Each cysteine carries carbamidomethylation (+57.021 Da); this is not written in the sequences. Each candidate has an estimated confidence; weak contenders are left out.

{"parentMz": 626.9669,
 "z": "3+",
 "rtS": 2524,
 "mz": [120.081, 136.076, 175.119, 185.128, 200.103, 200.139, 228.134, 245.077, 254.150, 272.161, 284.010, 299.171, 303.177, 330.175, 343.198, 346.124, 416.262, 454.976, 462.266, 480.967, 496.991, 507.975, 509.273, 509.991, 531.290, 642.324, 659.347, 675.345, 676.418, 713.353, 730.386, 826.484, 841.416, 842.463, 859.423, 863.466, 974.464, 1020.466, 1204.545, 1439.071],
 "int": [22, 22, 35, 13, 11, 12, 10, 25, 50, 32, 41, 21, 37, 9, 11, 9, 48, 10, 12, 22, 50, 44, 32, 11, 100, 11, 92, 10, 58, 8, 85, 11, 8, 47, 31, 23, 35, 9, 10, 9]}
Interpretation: ASLAQGFTEDQ[Deamidated]AQDIQR - near certain
Modifications: deamidation on Q11
Precursor mass error: +1.8 ppm
Share of listed intensity explained: 62%
Bond coverage: 11 of 16
From protein: Fanconi anemia group G protein (FANCG, O15287)
Location: 82-98
Peak assignments:
mz,ion
120.081,F immonium
175.119,y1
185.128,internal LA
200.103,internal AQ
245.077,internal ED
254.150,b3-H2O
272.161,b3
303.177,y2
330.175,y5++
343.198,b4
346.124,internal TED
416.262,y3
531.290,y4
642.324,y5-NH3
659.347,y5
675.345,b7
713.353,y6-NH3
730.386,y6
841.416,y7-H2O
859.423,y7
974.464,y8
1020.466,b10
1204.545,y10

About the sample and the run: The sample is from Homo sapiens. Enzymatic digestion was performed using trypsin. Fragmentation mode: HCD.